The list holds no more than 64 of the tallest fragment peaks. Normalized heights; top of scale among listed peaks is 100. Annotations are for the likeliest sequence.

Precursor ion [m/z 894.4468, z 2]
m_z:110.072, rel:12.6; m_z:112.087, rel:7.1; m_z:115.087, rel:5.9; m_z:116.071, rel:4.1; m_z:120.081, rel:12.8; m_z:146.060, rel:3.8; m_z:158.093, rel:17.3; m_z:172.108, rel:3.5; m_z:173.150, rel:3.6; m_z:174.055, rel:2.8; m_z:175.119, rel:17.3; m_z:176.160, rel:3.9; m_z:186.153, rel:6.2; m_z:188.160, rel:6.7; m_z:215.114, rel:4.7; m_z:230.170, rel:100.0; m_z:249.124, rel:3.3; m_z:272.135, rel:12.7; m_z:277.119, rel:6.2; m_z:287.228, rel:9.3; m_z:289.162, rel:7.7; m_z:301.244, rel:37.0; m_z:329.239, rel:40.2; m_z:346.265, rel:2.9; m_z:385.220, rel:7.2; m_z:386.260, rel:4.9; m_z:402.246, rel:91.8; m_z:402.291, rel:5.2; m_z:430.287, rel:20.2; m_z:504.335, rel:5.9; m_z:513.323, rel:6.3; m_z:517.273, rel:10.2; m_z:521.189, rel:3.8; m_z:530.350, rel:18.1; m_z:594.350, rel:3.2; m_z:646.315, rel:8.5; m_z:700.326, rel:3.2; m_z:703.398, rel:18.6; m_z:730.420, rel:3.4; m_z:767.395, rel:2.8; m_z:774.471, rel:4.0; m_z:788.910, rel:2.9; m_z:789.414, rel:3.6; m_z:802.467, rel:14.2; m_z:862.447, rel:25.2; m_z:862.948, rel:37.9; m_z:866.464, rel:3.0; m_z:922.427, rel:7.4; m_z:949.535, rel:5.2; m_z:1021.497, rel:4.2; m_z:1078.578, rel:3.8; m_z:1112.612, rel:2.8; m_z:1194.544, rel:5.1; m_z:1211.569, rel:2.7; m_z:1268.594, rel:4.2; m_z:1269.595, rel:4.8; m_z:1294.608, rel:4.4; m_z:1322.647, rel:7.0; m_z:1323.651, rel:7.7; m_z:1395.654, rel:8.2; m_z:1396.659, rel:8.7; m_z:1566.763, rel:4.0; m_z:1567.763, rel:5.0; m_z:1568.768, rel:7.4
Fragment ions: 230.170 -> tag ion, 402.246 -> y4, 329.239 -> b1, 862.948 -> prec-CH4SO^2+ isotope, 301.244 -> a1, 862.447 -> prec-CH4SO^2+, 430.287 -> b2, 703.398 -> b4-CH4SO, 175.119 -> y1, 158.093 -> y1-NH3, 802.467 -> b5-CH4SO, 120.081 -> immonium F, 272.135 -> y3-NH3, 517.273 -> y5, 1396.659 -> y12-CH4SO isotope, 646.315 -> y6, 1395.654 -> y12-CH4SO, 289.162 -> y3, 1323.651 -> b9-CH4SO isotope, 922.427 -> y8, 385.220 -> y4-NH3, 112.087 -> immonium R-NH3, 1322.647 -> b9-CH4SO, 513.323 -> b3-CH4SO, 277.119 -> int. FE, 949.535 -> b6-CH4SO, 402.291 -> a2, 1194.544 -> y10-NH3, 215.114 -> y2-NH3, 1294.608 -> y11-CH4SO, 1021.497 -> y9, 1078.578 -> b7-CH4SO, 521.189 -> int. FEED, 249.124 -> int. FE-CO, 866.464 -> b5, 767.395 -> b4, 1211.569 -> y10
Best candidate: (+229.16)-VTM(+15.99)W(+3.99)VFEEDIGGR
Conf.: 90%
Chemical formula: C76[13C]4H123N18[15N]O25S | Calculated monoisotopic mass: 1786.8763 Da | Error: +1.5 ppm | Matched intensity: 80% | Backbone bonds with an ion: 10 of 12 | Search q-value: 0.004 | Neutral mass: 1786.879 Da | Order not fixed by the main ion series: F6-E7

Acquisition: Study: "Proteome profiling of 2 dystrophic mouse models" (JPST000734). Sample origin: Mus musculus. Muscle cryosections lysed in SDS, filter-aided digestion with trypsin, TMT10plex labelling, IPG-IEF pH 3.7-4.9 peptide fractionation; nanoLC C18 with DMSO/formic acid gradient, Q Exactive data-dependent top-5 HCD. Experimental condition: strain: C57BL/6 background; material: tibialis anterior muscle; health: mixed: healthy and Duchenne muscular dystrophy models; multiplexed genotypes: wild type, mdx, mdx52 (3 mice each); fraction: IEF fraction 28. Digestion: trypsin. Peptides were fragmented with HCD and the spectra were recorded on Q Exactive.